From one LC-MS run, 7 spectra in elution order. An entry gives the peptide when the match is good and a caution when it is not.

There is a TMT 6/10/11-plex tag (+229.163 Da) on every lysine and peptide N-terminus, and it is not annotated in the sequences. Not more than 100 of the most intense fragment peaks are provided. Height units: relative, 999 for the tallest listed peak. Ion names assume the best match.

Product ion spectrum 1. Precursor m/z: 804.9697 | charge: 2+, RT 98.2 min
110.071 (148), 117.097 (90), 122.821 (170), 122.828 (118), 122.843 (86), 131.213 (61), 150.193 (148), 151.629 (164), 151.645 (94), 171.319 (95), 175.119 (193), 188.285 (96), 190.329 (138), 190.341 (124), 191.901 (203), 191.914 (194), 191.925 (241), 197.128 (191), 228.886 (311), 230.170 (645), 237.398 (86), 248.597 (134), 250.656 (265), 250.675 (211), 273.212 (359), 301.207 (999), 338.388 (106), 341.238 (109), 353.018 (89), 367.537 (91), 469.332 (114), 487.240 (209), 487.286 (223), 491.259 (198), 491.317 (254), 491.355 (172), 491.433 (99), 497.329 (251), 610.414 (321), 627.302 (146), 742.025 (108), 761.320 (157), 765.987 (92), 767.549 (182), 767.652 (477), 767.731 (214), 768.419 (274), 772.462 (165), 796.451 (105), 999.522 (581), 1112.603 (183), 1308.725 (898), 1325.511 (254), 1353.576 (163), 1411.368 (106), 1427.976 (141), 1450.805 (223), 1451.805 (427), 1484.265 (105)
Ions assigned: 175.119: y1 | 999.522: y9 | 1112.603: y10 | 1308.725: y12 | 301.207: b1 | 497.329: b3 | 610.414: b4 | 491.259: y9-H2O 2+ | 273.212: a1 | 469.332: a3 | 796.451: precursor-NH3 2+ | 230.170: tag ion
Peptide call: APVLPANLTQAQ[+0.9840]R 15% or APVLPANLTQ[+0.9840]AQR 10% or APVLPAN[+0.9840]LTQAQR 10% or anything else 65%
Measured neutral mass: 1607.925 Da

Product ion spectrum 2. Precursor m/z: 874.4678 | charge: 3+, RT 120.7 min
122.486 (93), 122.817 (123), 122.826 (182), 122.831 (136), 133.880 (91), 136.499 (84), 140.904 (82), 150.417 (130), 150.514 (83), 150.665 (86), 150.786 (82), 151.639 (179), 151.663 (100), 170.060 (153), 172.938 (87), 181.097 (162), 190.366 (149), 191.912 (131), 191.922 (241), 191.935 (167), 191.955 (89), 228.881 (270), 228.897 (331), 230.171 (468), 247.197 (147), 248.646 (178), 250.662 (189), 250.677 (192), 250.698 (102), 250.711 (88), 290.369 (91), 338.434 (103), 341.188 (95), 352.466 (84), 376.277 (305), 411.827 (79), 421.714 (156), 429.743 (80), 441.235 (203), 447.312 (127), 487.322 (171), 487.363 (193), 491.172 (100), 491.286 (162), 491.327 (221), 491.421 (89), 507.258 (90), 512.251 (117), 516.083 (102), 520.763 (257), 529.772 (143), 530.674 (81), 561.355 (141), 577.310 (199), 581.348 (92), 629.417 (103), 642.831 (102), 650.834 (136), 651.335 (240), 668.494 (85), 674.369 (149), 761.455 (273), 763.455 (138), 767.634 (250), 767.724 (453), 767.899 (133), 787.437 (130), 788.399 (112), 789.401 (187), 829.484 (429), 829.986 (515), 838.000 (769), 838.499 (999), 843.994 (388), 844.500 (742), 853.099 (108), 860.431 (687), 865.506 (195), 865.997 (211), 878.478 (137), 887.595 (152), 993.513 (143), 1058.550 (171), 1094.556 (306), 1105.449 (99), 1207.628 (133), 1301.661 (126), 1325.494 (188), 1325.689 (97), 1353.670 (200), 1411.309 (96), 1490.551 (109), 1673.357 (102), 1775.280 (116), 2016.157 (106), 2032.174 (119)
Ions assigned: 376.277: y1 | 447.312: y2 | 561.355: y3 | 763.455: y5 | 878.478: y6 | 993.513: y7 | 1094.556: y8 | 1207.628: y9 | 860.431: b6 | 230.171: tag ion
Peptide call: ETGQTNPTLELLTDDTTNAK picked at isotope +1 90%
Measured neutral mass: 2620.382 Da (M+1 peak)

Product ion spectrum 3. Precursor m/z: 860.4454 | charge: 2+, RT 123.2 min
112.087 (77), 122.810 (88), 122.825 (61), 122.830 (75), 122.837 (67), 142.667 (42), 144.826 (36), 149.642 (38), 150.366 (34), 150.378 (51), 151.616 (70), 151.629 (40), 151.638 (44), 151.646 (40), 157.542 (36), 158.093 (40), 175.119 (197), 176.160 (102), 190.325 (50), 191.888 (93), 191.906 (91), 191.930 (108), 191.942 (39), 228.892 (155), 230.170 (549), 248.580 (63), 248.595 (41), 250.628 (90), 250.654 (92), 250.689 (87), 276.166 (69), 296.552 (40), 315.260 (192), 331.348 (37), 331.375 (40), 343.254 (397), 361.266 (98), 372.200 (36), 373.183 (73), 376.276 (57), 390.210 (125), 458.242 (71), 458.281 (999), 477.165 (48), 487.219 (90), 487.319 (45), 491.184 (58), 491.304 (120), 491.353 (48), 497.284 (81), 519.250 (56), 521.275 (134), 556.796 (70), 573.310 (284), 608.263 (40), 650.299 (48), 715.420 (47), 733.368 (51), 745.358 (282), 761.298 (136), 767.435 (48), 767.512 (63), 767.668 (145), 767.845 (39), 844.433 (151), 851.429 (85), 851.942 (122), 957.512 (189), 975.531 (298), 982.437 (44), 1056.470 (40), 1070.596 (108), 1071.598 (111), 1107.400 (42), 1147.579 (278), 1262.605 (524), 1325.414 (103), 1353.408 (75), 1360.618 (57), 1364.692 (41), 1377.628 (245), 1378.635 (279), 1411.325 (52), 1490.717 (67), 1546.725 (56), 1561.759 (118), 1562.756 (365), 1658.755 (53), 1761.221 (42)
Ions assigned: 175.119: y1 | 276.166: y2 | 390.210: y3 | 519.250: y4 | 650.299: y5 | 975.531: y8 | 1147.579: y10 | 1262.605: y11 | 1377.628: y12 | 343.254: b1 | 458.281: b2 | 573.310: b3 | 745.358: b5 | 844.433: b6 | 957.512: b7 | 1070.596: b8 | 158.093: y1-NH3 | 372.200: y3-H2O | 373.183: y3-NH3 | 1360.618: y12-NH3 | 315.260: a1 | 112.087: immonium R-NH3 | 230.170: tag ion | 1071.598: b8 isotope | 1378.635: y12 isotope
Peptide call: LN[+0.9840]DGDVLLMENTR 99%
Measured neutral mass: 1718.876 Da

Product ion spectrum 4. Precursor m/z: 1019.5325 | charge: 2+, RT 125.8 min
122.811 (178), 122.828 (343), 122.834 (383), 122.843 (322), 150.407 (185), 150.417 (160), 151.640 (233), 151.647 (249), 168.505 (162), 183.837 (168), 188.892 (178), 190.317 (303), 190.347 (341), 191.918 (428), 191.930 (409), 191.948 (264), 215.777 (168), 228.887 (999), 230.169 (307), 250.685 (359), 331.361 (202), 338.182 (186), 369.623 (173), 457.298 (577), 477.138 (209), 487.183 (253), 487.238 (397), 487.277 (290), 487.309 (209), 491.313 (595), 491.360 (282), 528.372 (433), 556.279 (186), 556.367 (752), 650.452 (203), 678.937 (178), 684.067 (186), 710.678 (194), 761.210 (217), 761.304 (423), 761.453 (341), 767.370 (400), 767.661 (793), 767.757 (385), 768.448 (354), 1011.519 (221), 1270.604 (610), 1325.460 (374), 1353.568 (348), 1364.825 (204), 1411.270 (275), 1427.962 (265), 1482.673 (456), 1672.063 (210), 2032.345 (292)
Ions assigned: 338.182: y2 | 767.370: y7 | 1270.604: y11 | 1482.673: y13 | 457.298: b2 | 556.367: b3 | 768.448: b5 | 528.372: a3 | 230.169: tag ion
Peptide call: LNVPN[+0.9840]LQFDAATGEYR 65% or anything else 35%
Measured neutral mass: 2037.050 Da

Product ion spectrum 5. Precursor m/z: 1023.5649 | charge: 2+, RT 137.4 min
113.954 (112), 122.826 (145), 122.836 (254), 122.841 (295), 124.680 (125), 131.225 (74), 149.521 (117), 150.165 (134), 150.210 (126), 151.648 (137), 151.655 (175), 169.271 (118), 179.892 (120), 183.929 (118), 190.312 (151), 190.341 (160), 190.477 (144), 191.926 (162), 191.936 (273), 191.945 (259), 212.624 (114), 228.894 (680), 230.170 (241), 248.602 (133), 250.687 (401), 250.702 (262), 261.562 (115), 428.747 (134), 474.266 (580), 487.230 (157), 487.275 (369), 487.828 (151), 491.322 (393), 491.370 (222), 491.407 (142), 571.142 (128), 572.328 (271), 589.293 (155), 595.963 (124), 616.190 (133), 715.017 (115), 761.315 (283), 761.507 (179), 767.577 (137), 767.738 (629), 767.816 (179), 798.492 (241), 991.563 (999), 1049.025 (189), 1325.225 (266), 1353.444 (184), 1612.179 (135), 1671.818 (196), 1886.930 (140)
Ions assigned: 474.266: y4 | 589.293: y5 | 572.328: b3 | 798.492: b5 | 991.563: precursor-CH4SO 2+ | 230.170: tag ion
Peptide call: NIDLIM[+15.9949]IGATGLN[+0.9840]AVER 40% or anything else 60%
Measured neutral mass: 2045.115 Da

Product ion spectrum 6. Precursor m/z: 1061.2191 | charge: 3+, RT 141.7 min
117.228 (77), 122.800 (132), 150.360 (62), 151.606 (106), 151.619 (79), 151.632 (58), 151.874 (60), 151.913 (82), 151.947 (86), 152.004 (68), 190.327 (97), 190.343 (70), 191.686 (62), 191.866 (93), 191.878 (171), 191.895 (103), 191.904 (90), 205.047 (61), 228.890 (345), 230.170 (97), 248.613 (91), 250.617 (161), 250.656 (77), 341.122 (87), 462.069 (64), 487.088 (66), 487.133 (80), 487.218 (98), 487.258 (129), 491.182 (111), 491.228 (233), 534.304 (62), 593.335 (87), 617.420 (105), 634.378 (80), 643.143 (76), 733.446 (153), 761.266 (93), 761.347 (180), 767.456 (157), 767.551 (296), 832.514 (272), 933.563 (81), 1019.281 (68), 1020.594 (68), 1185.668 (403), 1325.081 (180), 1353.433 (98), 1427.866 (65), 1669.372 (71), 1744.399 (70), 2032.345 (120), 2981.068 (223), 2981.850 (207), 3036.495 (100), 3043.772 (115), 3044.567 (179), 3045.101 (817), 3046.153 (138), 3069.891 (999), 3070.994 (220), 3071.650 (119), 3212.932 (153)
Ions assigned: 617.420: y4 | 1185.668: y9 | 593.335: y9 2+ | 634.378: b3 | 733.446: b4 | 832.514: b5 | 933.563: b6 | 230.170: tag ion
Peptide call: YQIVVTNQDDQDYALPLENDAGLK picked at isotope +1 40% or YQIVVTN[+0.9840]QDDQDYALPLENDAGLK 30% or YQIVVTNQDDQ[+0.9840]DYALPLENDAGLK 10% or YQIVVTNQ[+0.9840]DDQDYALPLENDAGLK 10%
Measured neutral mass: 3180.635 Da (M+1 peak)

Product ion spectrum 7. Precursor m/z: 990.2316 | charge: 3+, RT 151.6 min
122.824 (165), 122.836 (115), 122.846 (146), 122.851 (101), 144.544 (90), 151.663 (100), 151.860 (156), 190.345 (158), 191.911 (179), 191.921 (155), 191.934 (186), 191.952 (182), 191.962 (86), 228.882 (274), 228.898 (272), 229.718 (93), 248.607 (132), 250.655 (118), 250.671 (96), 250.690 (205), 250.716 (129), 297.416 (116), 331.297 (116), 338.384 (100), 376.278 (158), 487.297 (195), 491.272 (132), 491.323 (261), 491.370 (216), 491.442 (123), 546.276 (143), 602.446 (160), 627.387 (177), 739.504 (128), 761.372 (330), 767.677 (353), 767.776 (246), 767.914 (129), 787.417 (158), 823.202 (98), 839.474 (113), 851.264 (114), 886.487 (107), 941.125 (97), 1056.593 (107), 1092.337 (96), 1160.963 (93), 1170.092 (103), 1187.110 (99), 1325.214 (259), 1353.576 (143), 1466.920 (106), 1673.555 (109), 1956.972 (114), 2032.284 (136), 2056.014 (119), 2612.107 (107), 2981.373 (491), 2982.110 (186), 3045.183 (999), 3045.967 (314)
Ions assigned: 376.278: y1 | 602.446: y3 | 739.504: y4 | 546.276: b3 | 787.417: b5 | 886.487: b6 | 1056.593: b8
Peptide call: SNDIQVVAINDLTSPTM[+15.9949]LAHLLK picked at isotope +1 85% or anything else 15%
Measured neutral mass: 2967.673 Da (M+1 peak)

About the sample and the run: Sample from Lacticaseibacillus rhamnosus. Conditions of this sample: strain: BS-Pro-8 (KCTC 15876BP); material: bacterial vesicles (extracellular vesicles and cell-derived vesicles, pooled); method: TMT 6-plex, nano-LC C18, Orbitrap Exploris 480; tmt channels: extracellular vesicles and cell-derived vesicles. Digested with trypsin. Tandem mass spectra were obtained by HCD.